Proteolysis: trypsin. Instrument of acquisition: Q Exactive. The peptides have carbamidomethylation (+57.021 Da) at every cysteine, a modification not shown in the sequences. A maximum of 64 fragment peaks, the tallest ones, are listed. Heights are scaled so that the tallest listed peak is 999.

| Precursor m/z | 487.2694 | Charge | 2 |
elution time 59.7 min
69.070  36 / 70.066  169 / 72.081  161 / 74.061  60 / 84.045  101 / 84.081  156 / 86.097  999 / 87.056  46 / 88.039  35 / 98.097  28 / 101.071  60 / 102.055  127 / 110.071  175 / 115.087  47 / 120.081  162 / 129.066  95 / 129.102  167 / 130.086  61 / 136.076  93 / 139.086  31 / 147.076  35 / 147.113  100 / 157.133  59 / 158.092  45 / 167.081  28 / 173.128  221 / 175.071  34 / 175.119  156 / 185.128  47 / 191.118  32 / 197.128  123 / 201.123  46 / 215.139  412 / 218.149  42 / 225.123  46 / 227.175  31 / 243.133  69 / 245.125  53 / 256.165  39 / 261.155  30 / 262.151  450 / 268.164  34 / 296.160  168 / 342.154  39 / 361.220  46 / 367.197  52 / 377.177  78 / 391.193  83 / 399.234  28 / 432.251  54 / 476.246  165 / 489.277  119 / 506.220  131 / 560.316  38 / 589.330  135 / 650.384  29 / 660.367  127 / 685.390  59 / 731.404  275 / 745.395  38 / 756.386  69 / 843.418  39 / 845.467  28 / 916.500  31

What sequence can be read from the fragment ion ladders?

The 2+ precursor ion, m/z 487.2694, has neutral mass 972.524 Da.

From a start of water plus a proton (19.018), the y ions read from the C-terminal end:
y1 175.119: +156.101 = R
y2 262.151: +87.032 = S
y3 377.177: +115.026 = D
y4 476.246: +99.069 = V
y5 589.330: +113.084 = L/I
y6 660.367: +71.037 = A
y7 731.404: +71.037 = A
Difference between MH+ and the last y ion: 242.13 = a gap consistent with E + L/I, or K + N

So far the sequence reads [gap 242.13]AALVDSR, with masses in place of the unread parts. Leu and Ile weigh the same, so both are written L.

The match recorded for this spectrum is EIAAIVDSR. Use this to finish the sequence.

242.13 Da is EI, whose residues add up to 242.127.
The peptide's calculated mass is 972.524 Da.

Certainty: confident, 99%
Ion assignments: 72.081 -> imm. V, 84.045 -> imm. E-H2O, 86.097 -> imm. L/I, 88.039 -> imm. D, 102.055 -> a1, 157.133 -> int. IA-CO, 158.092 -> y1-NH3, 175.119 -> y1, 185.128 -> int. IA, 215.139 -> a2, 225.123 -> b2-H2O, 243.133 -> b2, 245.125 -> y2-NH3, 256.165 -> int. IAA, 262.151 -> y2, 296.160 -> b3-H2O, 367.197 -> b4-H2O, 377.177 -> y3, 476.246 -> y4, 589.330 -> y5, 660.367 -> y6, 731.404 -> y7
Another precursor seems to contribute: IRELEDSLDSER, charge 3, m/z 487.91; its peaks: 391.193 -> y3, 399.234 -> b3, 506.220 -> y4, 756.386 -> b6, 843.418 -> b7